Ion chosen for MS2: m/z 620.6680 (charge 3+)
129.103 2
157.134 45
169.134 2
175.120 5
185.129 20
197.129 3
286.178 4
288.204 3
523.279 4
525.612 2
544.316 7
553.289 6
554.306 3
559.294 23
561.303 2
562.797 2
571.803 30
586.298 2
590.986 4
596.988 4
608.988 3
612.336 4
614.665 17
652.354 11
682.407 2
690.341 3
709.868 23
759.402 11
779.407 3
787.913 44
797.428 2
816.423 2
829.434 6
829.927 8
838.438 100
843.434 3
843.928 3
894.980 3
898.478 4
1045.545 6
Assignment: ALTGVDTDRLKEEKER - confident, 99%
Modifications: none | Calculated monoisotopic mass: 1858.9749 Da | Precursor mass error: +3.9 ppm | Matched intensity: 79% | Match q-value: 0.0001 | Order not shown by the fragments: T7-D8, R9-K11, E13-E15
Identified fragments:
157.134 → a2
175.120 → y1
185.129 → b2
286.178 → b3
525.612 → y13³⁺
544.316 → y8²⁺
559.294 → y14³⁺
561.303 → y4
596.988 → y15³⁺
614.665 → precursor-H2O³⁺
652.354 → y10²⁺
690.341 → y5
709.868 → y11²⁺
759.402 → y12²⁺
779.407 → y13-NH3²⁺
787.913 → y13²⁺
829.434 → y14-H2O²⁺
829.927 → y14-NH3²⁺
838.438 → y14²⁺
894.980 → y15²⁺
Probably mixed in: VPFTDKHELR/2 at m/z 621.34, with b2 197.129, y2 288.204, y4 554.306, y5 682.407, y6 797.428, y7 898.478, y8 1045.545

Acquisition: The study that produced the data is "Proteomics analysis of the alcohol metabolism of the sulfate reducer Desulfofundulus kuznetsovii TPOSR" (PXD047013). This sample is of Desulfofundulus sp. TPOSR origin. Protease for the digest: trypsin. MS2 spectra: HCD, acquired on Orbitrap Exploris 480.